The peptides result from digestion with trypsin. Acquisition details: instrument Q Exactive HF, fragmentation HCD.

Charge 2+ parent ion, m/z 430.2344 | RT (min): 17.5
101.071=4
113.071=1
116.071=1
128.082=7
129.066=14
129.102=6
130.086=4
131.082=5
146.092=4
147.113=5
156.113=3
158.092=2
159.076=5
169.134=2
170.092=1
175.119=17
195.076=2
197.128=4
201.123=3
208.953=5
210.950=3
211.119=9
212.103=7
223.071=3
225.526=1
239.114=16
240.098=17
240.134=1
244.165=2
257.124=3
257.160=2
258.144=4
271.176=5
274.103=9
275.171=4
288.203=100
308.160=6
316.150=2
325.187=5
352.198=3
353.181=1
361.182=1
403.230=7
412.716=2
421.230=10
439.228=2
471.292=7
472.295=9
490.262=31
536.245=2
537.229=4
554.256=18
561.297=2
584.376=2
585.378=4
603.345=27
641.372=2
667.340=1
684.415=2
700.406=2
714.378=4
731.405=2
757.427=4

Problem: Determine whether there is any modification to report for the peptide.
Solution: No reportable modification.

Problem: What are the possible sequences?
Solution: QQISDIR
Confidence: confident
Other possibilities: none in contention

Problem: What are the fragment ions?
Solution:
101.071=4 a1
113.071=1 unknown
116.071=1 unknown
128.082=7 unknown
129.066=14 unknown
129.102=6 unknown
130.086=4 unknown
131.082=5 unknown
146.092=4 unknown
147.113=5 unknown
156.113=3 unknown
158.092=2 y1-NH3
159.076=5 unknown
169.134=2 unknown
170.092=1 unknown
175.119=17 y1
195.076=2 unknown
197.128=4 unknown
201.123=3 internal IS
208.953=5 unknown
210.950=3 unknown
211.119=9 unknown
212.103=7 unknown
223.071=3 unknown
225.526=1 unknown
239.114=16 b2-H2O
240.098=17 b2-NH3
240.134=1 unknown
244.165=2 unknown
257.124=3 b2
257.160=2 unknown
258.144=4 unknown
271.176=5 y2-NH3
274.103=9 unknown
275.171=4 unknown
288.203=100 y2
308.160=6 unknown
316.150=2 internal ISD
325.187=5 unknown
352.198=3 b3-H2O
353.181=1 b3-NH3
361.182=1 unknown
403.230=7 y3
412.716=2 unknown
421.230=10 prec-H2O^2
439.228=2 b4-H2O
471.292=7 unknown
472.295=9 unknown
490.262=31 y4
536.245=2 unknown
537.229=4 unknown
554.256=18 b5-H2O
561.297=2 unknown
584.376=2 unknown
585.378=4 unknown
603.345=27 y5
641.372=2 unknown
667.340=1 b6-H2O
684.415=2 unknown
700.406=2 unknown
714.378=4 y6-NH3
731.405=2 y6
757.427=4 unknown